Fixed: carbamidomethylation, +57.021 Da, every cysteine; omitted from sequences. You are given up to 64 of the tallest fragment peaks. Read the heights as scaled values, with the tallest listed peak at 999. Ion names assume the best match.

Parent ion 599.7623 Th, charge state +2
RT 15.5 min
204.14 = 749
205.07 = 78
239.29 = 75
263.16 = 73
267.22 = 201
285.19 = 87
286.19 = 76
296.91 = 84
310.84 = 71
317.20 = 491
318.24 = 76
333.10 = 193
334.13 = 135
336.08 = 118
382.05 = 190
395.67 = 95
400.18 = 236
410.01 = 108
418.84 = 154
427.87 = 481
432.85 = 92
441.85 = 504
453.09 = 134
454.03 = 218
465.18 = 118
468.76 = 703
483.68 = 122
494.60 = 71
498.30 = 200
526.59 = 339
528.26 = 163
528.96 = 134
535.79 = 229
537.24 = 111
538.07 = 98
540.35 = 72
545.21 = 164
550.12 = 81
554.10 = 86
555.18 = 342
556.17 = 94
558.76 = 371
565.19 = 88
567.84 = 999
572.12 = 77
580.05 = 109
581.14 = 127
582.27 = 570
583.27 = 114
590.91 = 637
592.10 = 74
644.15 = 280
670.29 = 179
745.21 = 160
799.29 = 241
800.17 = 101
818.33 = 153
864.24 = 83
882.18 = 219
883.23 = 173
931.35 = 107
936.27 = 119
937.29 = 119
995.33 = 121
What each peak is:
204.14 → y2 +GK
317.20 → y3 +L
454.03 → y4 +H
555.18 → y5 +T
670.29 → y6 +D
799.29 → y7 +E
936.27 → y8 +H
468.76 → y8^2+
263.16 → b2 +M(ox)D
528.96 → b4 +HE
644.15 → b5 +D
745.21 → b6 +T
882.18 → b7 +H
441.85 → b7^2+
995.33 → b8 +L
537.24 → y5-H2O
382.05 → b3-H2O
864.24 → b7-H2O
400.18 → b3 or y7^2+
526.59 → y9^2+ or b9^2+
590.91 → p-H2O^2+
556.17 → y5 iso1
800.17 → y7 iso1
Best candidate: M(ox)DHEDTHLGK
Conf.: firm, 99%
Formula: C48H75N15O19S | Calculated mass: 1197.5084 Da | Cleavages seen: 7 of 9 | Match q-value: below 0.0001 | Observed mass: 1197.510 Da | Stretches of unproven order: M1-D2, G9-K10

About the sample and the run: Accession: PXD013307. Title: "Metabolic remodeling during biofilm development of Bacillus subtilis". The analysed material came from Bacillus subtilis subsp. subtilis NCIB 3610 = ATCC 6051 = DSM 10. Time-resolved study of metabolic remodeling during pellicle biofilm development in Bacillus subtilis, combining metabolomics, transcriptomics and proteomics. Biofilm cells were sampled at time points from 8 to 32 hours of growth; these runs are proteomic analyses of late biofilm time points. Sample details: strain: NCIB 3610; material: pellicle biofilm cells; time: 28 h. Proteolysis was carried out with trypsin. Fragmented by HCD. Expect fragment mass errors of up to 0.5 m/z.